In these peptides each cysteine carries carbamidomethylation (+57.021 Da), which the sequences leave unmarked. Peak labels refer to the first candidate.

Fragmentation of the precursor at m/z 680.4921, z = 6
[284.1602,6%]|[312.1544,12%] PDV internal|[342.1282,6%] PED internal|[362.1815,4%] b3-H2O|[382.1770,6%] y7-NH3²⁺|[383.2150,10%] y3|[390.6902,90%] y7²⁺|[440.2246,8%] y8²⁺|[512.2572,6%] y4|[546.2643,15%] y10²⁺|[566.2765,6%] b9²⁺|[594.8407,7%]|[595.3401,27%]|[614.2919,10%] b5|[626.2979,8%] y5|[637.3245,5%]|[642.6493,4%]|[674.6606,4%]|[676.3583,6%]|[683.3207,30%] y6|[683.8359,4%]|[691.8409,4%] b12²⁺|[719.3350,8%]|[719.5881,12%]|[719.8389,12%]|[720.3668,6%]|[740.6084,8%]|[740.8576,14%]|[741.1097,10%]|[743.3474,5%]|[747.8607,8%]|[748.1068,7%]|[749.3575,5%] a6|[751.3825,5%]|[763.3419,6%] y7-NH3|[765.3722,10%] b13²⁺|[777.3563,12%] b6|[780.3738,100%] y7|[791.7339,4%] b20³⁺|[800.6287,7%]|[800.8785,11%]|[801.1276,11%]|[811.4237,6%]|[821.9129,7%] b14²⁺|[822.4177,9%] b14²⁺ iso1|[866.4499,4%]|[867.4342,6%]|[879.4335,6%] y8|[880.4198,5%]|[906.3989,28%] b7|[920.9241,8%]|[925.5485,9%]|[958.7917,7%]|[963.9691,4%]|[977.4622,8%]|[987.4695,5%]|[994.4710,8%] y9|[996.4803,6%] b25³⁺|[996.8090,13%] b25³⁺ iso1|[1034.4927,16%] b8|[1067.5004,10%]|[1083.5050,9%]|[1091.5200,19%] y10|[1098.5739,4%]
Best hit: HLESFYEKPPPGFIKEDETKPEDCIPDVPGNEHAR
Probability correct: 99%
Modified residues: only the fixed ones; Chemical formula: C181H269N47O59S; Calculated monoisotopic mass: 4076.9214 Da; Precursor error: -3.1 ppm; Backbone bonds with an ion: 17 of 34; Species: Mus musculus

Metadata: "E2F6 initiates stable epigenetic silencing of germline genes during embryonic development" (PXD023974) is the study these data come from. Organism: Mus musculus. Conditions of this sample: strain: E14TG2a embryonic stem cells; material: nuclear extract; genotype: 3xHA-E2F6 expressing; treatment: anti-HA immunoprecipitation. Measurements were performed with Q Exactive Plus as the instrument.